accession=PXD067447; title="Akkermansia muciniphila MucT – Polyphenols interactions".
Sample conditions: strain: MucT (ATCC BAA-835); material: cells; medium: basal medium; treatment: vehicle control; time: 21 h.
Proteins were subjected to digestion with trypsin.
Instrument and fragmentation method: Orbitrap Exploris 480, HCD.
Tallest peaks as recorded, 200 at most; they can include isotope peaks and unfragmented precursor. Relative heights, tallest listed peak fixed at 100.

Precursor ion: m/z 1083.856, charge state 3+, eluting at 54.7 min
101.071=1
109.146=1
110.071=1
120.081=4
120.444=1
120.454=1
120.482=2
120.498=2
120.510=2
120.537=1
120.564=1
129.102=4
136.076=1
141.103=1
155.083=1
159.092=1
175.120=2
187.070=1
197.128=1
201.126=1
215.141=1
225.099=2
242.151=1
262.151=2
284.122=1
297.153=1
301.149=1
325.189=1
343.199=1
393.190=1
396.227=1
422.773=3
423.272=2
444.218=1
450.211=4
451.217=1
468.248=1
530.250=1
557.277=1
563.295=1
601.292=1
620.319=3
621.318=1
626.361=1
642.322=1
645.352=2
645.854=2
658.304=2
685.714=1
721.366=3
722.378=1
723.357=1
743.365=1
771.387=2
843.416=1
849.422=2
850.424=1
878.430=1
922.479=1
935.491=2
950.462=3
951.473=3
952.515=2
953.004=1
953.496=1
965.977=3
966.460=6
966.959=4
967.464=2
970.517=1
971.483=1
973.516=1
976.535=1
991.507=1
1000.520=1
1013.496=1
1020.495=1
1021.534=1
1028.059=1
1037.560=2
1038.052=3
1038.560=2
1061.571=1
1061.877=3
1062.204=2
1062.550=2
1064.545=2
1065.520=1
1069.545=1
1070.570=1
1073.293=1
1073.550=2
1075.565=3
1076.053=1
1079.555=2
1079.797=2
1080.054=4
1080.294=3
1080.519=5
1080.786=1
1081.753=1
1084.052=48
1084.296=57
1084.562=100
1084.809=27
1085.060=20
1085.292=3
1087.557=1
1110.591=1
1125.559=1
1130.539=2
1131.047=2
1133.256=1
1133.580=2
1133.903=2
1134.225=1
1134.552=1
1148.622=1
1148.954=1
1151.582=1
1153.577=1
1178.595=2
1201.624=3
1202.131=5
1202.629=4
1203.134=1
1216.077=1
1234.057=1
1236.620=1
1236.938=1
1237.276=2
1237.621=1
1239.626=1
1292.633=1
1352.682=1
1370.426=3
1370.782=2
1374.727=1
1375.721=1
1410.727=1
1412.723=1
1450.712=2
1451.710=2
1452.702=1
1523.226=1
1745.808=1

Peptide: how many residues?
Peptide length = 31 residues.

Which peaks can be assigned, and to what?
imm Q (101.071) | imm F (120.081) | y1 (175.120) | b3 (242.151) | y2 (262.151) | TAQ internal (301.149) | b4-H2O (325.189) | b4 (343.199) | y3 (393.190) | b5-H2O (396.227) | y4 (450.211) | y4 isotope (451.217) | y5 (563.295) | y6 (620.319) | y6 isotope (621.318) | b7 (658.304) | y7 (721.366) | b8 (771.387) | y8 (849.422) | y8 isotope (850.424) | y9 (950.462) | y9 isotope (951.473) | b10 (971.483) | y20-H2O++ (1080.519) | b12-H2O (1125.559) | y11 (1178.595) | y12 (1292.633) | y14 (1450.712) | y14 isotope (1451.710) | y14 2nd isotope (1452.702)

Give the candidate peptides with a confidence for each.
AAVTADEIAETAQFFSFGTNDLTQTGLGMSR
Estimated confidence: secure, 99%